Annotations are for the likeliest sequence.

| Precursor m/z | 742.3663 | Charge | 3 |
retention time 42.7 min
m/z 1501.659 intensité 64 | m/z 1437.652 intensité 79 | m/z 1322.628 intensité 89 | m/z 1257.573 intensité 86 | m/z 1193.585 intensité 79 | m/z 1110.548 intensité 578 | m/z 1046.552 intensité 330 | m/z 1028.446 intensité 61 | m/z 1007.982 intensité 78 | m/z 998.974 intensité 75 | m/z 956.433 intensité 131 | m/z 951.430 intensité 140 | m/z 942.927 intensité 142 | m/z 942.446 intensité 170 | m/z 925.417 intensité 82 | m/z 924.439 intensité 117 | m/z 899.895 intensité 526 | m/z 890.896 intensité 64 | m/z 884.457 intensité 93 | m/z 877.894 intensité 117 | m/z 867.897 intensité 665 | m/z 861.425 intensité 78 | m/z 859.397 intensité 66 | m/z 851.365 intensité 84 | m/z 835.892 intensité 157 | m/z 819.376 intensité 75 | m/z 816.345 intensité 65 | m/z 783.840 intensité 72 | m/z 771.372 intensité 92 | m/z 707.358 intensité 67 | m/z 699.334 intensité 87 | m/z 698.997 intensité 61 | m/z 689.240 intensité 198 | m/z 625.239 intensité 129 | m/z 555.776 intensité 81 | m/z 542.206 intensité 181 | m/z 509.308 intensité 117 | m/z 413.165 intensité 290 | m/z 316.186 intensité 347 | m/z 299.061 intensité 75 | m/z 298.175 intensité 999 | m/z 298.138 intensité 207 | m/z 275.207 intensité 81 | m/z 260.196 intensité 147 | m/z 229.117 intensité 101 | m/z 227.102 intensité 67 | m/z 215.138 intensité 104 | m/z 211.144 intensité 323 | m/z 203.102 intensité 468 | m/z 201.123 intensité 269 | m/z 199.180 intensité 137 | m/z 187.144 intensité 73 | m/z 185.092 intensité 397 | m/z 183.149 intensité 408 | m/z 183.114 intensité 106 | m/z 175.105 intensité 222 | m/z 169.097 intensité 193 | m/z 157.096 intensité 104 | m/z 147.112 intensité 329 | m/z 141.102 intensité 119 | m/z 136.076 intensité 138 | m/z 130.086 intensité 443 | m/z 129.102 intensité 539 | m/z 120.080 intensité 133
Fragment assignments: y1 +K (147.112), y2 +K (275.207), y4 +SF (509.308), y6 +M(ox)D (771.372), y7 +I (884.457), y9 +PE (1110.548), y9++ (555.776), b2 +TT (203.102), b3 +I (316.186), y1-H2O (129.102), y1-NH3 (130.086), y9-CH4SO (1046.552), b2-H2O (185.092), b3-H2O (298.175), a2 (175.105), internal-PAE (298.138), imm. F (120.080)
Sequence: TTILPAEEEMPEIM(ox)DSFKK
Reliability: 0.90
Modified residues: oxidation on M14
Chemical formula: C97H157N21O34S2
Calculated mass: 2224.0643 Da
Explained intensity: 45%
Backbone bonds with an ion: 8 of 18
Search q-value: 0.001
Measured neutral mass: 2224.077 Da
Order taken from the database: L4-M10, P11-E12, M14-D15, S16-F17

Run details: The sample material stems from Arabidopsis thaliana. Digest: trypsin. The fragmentation method was HCD, and the measurements were made on Orbitrap Exploris 480.